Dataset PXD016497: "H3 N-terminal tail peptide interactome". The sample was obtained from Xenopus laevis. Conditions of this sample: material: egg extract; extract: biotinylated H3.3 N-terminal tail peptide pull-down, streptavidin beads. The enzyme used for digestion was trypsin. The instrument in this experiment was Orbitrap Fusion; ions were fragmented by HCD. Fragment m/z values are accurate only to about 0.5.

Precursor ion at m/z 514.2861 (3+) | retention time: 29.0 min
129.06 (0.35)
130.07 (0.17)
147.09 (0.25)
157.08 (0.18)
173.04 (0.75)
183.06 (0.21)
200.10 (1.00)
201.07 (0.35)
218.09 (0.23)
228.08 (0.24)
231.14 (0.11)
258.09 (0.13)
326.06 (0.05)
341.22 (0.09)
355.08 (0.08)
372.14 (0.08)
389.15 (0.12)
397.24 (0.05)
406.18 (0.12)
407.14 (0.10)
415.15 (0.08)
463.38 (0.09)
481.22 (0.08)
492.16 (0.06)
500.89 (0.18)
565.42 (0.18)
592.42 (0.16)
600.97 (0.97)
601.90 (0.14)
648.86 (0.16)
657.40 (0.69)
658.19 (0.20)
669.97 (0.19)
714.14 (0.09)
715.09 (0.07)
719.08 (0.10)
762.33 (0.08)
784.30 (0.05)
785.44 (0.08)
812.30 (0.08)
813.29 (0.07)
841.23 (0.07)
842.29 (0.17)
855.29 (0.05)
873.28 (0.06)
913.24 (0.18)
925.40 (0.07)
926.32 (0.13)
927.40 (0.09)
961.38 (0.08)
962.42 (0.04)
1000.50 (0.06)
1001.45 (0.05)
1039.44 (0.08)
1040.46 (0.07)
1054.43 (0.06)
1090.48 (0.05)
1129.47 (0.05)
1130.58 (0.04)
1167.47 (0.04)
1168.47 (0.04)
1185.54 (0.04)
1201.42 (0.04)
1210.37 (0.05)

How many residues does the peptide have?
Residues: 13.

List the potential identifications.
NLIAENERVINQK, 0.99

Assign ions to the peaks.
[(129.06, "y1-H2O+"), (147.09, "y1+"), (200.10, "a2+"), (228.08, "b2+"), (258.09, "y2-NH3+"), (341.22, "b3+"), (372.14, "y3-NH3+"), (389.15, "y3+"), (500.89, "y8++"), (565.42, "y9++"), (600.97, "y10++"), (657.40, "y11++"), (714.14, "y12++"), (784.30, "b7+"), (1000.50, "y8+"), (1039.44, "b9+"), (1129.47, "y9+"), (1130.58, "y9+ 13C")]

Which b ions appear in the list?
b2, b3, b7 and b9.